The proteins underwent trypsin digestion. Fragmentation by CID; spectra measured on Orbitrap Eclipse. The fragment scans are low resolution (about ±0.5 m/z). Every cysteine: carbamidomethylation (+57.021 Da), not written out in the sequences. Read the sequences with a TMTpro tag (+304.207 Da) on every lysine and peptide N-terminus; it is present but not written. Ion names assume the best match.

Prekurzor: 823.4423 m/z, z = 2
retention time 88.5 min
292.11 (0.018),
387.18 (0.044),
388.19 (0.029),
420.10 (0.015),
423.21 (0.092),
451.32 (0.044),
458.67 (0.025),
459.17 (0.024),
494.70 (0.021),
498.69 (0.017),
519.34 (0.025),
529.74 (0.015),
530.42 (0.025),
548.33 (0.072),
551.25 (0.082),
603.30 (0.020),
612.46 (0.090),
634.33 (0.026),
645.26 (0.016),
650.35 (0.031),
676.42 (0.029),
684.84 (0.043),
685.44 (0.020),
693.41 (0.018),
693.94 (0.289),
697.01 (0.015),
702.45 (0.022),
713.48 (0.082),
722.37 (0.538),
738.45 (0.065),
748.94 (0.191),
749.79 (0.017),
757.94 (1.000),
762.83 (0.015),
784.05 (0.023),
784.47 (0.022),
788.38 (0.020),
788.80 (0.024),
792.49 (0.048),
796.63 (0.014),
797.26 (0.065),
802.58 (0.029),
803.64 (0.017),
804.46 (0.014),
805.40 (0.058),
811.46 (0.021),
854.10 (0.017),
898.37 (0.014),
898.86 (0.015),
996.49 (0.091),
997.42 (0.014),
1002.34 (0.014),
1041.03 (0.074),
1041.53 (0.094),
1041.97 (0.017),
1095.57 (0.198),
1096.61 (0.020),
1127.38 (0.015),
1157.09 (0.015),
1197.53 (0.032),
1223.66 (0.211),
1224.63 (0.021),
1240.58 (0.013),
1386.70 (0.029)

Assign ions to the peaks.
423.21 = y4+, 551.25 = y5+, 650.35 = y6+, 797.26 = y7+, 519.34 = b2+, 634.33 = b3+, 792.49 = b5+, 996.49 = b7+, 1095.57 = b8+, 1223.66 = b9+, 1386.70 = b10+, 997.42 = b7+ iso1, 1096.61 = b8+ iso1, 1224.63 = b9+ iso1

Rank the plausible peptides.
#1 TLDGTGFVQYGAL | 0.99

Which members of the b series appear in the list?
b2, b3, b5, b7, b8, b9 and b10.

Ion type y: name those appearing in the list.
y4, y5, y6 and y7.

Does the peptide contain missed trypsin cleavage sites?
None were missed.

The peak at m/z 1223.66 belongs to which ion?
Identity of m/z 1223.66: b9+ - the first 9 residues (TLDGTGFVQ), charge 1+.